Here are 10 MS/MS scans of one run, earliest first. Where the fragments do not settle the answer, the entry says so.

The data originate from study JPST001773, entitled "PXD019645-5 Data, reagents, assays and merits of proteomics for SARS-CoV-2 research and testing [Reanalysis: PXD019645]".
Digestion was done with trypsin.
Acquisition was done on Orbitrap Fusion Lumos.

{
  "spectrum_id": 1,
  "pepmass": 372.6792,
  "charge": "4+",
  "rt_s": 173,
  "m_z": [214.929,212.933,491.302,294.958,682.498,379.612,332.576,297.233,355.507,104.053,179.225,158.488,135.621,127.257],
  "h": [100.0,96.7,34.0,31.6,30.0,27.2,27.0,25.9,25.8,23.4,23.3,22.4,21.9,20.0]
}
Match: not identified
Observed mass: 1486.688 Da

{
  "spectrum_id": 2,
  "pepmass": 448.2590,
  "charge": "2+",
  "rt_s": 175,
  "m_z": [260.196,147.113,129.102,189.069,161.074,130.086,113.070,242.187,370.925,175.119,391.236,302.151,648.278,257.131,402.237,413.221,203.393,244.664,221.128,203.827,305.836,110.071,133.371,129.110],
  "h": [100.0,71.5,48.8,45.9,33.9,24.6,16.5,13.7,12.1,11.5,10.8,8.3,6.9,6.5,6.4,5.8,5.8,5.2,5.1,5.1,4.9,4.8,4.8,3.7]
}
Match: unassigned
Observed mass: 894.503 Da

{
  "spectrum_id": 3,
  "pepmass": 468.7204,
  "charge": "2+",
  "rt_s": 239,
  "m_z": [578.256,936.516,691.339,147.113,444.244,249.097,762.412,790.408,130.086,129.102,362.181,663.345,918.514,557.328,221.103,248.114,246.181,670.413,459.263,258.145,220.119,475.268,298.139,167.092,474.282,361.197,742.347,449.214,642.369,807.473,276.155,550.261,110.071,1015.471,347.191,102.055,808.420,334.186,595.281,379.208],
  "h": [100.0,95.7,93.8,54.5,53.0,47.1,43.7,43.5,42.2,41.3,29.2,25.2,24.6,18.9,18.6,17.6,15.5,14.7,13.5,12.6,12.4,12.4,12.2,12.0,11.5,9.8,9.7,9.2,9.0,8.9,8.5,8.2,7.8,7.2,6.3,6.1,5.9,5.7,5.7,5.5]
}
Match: no reliable match
Observed mass: 935.426 Da

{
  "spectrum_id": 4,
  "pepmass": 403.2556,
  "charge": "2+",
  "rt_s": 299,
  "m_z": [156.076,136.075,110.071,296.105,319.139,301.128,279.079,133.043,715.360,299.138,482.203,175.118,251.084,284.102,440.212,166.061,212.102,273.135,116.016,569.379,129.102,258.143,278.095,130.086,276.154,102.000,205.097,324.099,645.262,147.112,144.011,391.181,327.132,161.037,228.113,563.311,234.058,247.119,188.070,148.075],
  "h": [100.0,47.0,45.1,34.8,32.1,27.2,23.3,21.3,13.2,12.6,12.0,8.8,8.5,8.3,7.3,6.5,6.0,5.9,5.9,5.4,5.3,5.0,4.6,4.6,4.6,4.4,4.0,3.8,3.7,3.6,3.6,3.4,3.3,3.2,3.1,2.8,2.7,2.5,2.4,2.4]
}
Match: unassigned
Observed mass: 804.497 Da

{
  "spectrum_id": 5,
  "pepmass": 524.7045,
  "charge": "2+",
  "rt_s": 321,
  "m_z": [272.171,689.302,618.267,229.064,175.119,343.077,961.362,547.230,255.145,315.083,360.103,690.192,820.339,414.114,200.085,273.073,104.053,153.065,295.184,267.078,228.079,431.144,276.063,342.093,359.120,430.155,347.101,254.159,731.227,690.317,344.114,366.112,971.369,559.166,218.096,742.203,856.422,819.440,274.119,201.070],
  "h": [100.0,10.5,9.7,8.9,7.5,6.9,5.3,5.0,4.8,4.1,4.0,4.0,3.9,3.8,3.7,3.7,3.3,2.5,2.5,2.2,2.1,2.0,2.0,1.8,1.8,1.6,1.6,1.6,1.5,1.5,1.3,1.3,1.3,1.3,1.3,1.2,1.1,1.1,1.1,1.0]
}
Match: unidentified
Observed mass: 1047.394 Da

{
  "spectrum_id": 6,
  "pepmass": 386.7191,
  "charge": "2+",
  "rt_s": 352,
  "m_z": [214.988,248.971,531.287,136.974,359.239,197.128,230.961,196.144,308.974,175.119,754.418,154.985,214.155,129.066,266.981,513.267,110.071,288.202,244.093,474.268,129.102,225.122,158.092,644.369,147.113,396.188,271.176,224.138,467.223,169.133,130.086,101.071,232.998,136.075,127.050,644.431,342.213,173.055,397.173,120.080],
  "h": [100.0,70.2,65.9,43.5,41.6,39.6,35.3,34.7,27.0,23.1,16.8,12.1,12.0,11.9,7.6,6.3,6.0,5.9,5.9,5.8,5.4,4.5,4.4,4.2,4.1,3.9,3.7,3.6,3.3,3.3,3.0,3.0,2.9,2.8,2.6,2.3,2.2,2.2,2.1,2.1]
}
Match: QIGDALR
Estimated confidence: probable, 85%
Alternative assignments: QIGDAIR, outside chance, 10%
These differ only by I and L, which have the same mass.
Calculated mass: 771.4239 Da; Observed mass: 771.424 Da
Peak labels, assuming the first:
* 175.119 = y1
* 288.202 = y2
* 359.239 = y3
* 474.268 = y4
* 531.287 = y5
* 644.369 = y6
* 158.092 = y1-NH3
* 342.213 = y3-NH3
* 224.138 = b2-H2O
* 225.122 = b2-NH3
* 396.188 = b4-H2O
* 397.173 = b4-NH3
* 467.223 = b5-H2O
* 101.071 = a1
* 214.155 = a2
* 271.176 = a3
* 244.093 = internal GDA

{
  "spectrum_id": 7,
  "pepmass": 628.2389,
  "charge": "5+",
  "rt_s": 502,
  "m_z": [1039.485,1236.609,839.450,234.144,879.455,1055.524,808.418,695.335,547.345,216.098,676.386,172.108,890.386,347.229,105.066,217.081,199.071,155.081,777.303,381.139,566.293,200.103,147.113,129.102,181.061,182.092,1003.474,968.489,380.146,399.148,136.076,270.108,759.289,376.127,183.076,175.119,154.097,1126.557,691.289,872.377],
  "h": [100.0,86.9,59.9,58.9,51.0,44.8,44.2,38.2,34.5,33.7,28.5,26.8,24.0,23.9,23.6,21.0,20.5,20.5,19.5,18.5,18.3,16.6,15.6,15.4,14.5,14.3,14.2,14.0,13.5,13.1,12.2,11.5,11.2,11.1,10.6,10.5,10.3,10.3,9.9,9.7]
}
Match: no reliable match
Observed mass: 3136.158 Da
Part of the spectrum fits: QASEYESLISK, charge 2, m/z 627.81; its peaks: y1 147.113, b2 200.103, y2 234.144, y3 347.229, y5 547.345, y6 676.386, y7 839.450, y8 968.489, y9 1055.524, y10 1126.557

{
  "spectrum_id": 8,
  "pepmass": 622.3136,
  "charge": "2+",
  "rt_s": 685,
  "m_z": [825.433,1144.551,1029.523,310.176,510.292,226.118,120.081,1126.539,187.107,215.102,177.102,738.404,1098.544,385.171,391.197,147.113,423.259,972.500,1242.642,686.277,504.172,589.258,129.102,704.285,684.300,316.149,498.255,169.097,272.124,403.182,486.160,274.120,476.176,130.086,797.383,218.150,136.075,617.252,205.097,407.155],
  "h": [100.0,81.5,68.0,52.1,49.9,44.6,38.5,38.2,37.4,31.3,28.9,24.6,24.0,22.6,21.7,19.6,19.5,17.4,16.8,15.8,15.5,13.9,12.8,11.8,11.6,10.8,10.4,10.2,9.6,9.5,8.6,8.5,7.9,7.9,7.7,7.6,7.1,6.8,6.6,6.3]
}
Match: unassigned
Observed mass: 1242.613 Da

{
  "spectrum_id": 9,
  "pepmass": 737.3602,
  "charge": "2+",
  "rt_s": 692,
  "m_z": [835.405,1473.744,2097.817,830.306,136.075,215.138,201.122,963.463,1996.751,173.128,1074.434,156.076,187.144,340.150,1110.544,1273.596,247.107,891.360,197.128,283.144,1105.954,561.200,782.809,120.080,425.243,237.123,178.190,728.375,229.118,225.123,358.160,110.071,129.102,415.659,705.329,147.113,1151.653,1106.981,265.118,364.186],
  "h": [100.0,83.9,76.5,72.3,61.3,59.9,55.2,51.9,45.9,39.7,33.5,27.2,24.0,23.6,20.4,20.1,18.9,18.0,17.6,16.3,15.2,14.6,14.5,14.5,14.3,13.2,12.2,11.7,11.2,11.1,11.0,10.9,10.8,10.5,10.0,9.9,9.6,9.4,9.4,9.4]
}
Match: no reliable match
Observed mass: 1472.706 Da

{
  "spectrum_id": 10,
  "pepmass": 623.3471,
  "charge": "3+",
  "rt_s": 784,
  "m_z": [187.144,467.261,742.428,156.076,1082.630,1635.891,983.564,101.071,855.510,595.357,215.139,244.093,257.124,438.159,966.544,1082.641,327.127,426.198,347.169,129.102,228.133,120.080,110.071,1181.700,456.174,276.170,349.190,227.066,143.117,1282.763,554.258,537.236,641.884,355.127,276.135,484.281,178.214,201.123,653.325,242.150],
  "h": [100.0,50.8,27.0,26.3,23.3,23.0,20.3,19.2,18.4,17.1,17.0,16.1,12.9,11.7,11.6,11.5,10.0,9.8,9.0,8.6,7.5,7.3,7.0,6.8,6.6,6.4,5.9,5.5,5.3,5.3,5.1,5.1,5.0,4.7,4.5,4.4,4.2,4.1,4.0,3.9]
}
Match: no confident match
Observed mass: 1867.019 Da